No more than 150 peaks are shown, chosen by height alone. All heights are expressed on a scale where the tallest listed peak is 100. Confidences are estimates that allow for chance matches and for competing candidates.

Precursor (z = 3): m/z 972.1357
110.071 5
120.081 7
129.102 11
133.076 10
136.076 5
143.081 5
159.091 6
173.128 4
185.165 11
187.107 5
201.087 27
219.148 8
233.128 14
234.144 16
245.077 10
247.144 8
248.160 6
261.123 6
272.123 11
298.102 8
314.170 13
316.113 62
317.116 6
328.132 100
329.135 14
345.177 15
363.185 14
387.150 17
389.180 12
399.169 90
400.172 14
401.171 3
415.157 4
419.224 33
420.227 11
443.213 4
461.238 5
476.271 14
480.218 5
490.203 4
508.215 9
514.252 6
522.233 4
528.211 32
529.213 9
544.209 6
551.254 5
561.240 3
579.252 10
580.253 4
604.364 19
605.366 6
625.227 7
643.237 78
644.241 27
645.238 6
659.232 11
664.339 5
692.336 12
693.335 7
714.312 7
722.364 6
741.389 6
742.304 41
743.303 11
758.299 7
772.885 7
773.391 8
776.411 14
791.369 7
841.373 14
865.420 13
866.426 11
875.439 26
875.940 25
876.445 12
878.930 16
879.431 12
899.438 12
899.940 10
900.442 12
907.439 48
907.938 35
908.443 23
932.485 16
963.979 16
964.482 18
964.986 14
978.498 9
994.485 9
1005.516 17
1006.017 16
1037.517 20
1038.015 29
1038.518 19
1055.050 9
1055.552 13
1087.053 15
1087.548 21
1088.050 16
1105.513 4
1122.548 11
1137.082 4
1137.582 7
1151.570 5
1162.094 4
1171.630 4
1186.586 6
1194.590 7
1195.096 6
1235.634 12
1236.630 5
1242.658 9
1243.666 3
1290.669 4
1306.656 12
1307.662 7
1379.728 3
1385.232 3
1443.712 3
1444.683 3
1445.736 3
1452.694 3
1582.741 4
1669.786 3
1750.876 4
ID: C(+39.99)LAAEDVVFIGPDTHAIQAM(+15.99)GDKIESK
Posterior probability: 70%
Alternative assignments: none found
Observed mass: 2913.385 Da
Fragment annotation:
y2 234.144
y3 363.185
y4 476.271
y5 604.364
y7 776.411
y9 994.485
y10 1122.548
y11 1235.634
y12 1306.656
y13 1443.712
y13++ 722.364
y14++ 772.885
y16++ 878.930
y17++ 907.439
y18++ 963.979
y19++ 1037.517
y20++ 1087.053
b3 328.132
b4 399.169
b5 528.211
b6 643.237
b7 742.304
b8 841.373
y1-H2O 129.102
y3-H2O 345.177
y10-NH3 1105.513
y11-CH4SO 1171.630
y12-CH4SO 1242.658
y13-CH4SO 1379.728
y17-CH4SO++ 875.439
y19-CH4SO++ 1005.516
y20-CH4SO++ 1055.050
b6-H2O 625.227
a7 714.312
int. AA 143.081
int. AE 201.087
int. VF-CO 219.148
int. ED 245.077
int. VF 247.144
int. AAE 272.123
int. AED-H2O 298.102
int. DVV 314.170
int. AED 316.113
int. AAED 387.150
int. EDVV 443.213
int. DVVF 461.238
int. PDTHA 522.233
immonium H 110.071
immonium F 120.081
int. AED 13C 317.116
b3 13C 329.135
b4 13C 400.172
b4 13C2 401.171
b5 13C 529.213
y5 13C 605.366
b6 13C 644.241
b6 13C2 645.238
b7 13C 743.303
y14++ 13C 773.391
y17-CH4SO++ 13C 875.940
y17-CH4SO++ 13C2 876.445
y16++ 13C 879.431
y17++ 13C 907.938
y17++ 13C2 908.443
y18++ 13C 964.482
y18++ 13C2 964.986
y19-CH4SO++ 13C 1006.017
y19++ 13C 1038.015
y19++ 13C2 1038.518
y20-CH4SO++ 13C 1055.552
y20++ 13C 1087.548
y20++ 13C2 1088.050
y11 13C 1236.630
y12-CH4SO 13C 1243.666
y12 13C 1307.662

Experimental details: Sample from Homo sapiens. The sample: material: cells; extract: streptavidin pull-down of biotinylated proteins. enzyme=trypsin. Recorded with HCD fragmentation (instrument: Orbitrap Fusion Lumos).